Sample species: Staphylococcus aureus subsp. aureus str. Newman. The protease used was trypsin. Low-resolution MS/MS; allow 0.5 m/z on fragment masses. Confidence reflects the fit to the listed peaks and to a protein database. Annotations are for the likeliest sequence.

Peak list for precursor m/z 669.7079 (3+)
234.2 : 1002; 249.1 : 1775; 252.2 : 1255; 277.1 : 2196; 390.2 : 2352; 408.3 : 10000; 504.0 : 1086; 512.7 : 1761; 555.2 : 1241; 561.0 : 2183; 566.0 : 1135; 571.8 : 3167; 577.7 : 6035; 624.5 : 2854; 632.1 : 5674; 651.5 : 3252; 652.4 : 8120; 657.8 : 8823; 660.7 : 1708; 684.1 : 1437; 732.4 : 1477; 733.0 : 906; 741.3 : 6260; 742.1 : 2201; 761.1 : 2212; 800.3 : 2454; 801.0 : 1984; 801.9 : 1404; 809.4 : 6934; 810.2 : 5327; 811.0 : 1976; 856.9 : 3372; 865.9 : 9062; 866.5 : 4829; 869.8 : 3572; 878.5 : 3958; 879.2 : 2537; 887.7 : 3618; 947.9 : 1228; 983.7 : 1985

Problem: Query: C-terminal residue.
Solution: Lysine, i.e. K.

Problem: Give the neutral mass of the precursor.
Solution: Multiplying (m/z − 1.00728) by 3 gives a neutral mass of 2006.102 Da.

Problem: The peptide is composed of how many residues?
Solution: The peptide is 17 residues long.

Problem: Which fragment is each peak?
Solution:
m/z 234.2: y2-H2O
m/z 249.1: a2
m/z 252.2: y2
m/z 277.1: b2
m/z 390.2: b3
m/z 408.3: b10³⁺
m/z 504.0: y9-H2O²⁺
m/z 512.7: y9²⁺
m/z 561.0: b9²⁺
m/z 577.7: y15³⁺
m/z 624.5: b5-NH3
m/z 632.1: y16³⁺
m/z 684.1: y12²⁺
m/z 741.3: y13²⁺
m/z 761.1: b13²⁺
m/z 809.4: y14²⁺
m/z 865.9: y15²⁺
m/z 869.8: b15-H2O²⁺
m/z 878.5: b15²⁺
m/z 887.7: y8
m/z 947.9: y16²⁺
m/z 983.7: b8

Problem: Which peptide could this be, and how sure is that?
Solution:
1. IYIK(+8.01)DENVHTNANVK(+8.01)PK(+8.01) - almost certain, 99%